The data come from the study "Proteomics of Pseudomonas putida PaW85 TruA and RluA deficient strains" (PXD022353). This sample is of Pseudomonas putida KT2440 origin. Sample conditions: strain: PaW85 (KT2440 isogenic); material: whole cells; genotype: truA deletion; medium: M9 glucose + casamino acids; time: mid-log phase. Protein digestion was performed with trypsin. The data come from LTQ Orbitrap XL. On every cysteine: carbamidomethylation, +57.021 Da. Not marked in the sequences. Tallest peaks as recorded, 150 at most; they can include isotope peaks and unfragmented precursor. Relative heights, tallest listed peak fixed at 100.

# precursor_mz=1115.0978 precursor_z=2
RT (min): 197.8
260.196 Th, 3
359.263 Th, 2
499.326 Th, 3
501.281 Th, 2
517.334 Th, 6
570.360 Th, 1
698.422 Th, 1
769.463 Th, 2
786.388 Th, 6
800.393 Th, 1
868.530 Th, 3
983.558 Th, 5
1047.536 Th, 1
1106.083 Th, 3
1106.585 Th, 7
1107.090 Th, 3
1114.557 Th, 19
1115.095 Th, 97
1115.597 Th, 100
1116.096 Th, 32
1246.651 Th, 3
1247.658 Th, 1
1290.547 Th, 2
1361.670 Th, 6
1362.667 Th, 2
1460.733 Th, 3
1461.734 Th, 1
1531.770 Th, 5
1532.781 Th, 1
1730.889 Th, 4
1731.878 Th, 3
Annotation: 260.196 -> y2; 359.263 -> y3; 517.334 -> y5; 1047.536 -> y10; 1246.651 -> y12; 1361.670 -> y13; 1460.733 -> y14; 1531.770 -> y15; 1730.889 -> y17; 499.326 -> b5; 570.360 -> b6; 698.422 -> b7; 769.463 -> b8; 868.530 -> b9; 983.558 -> b10; 800.393 -> b16(2+); 1106.083 -> prec-18(2+); 1106.585 -> prec-17(2+); 1115.095 -> prec(2+); 1107.090 -> prec-17(2+)+i; 1115.597 -> prec(2+)+i; 1116.096 -> prec(2+)+2i; 1247.658 -> y12+i; 1362.667 -> y13+i; 1461.734 -> y14+i; 1532.781 -> y15+i; 1731.878 -> y17+i
Best hit: KLGTVAQAVDQACEGAISAVLK, probability 99%
PTMs: only the fixed ones; Molecular formula: C95H165N27O32S; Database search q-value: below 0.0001; Protein match: Probable cytosol aminopeptidase (pepA, Q88P73); Location: 27-48; Measured neutral mass: 2228.181 Da; Order not fixed by the main ion series: K1-V5, Q11-A12, C13-A16, S18-A19, L21-K22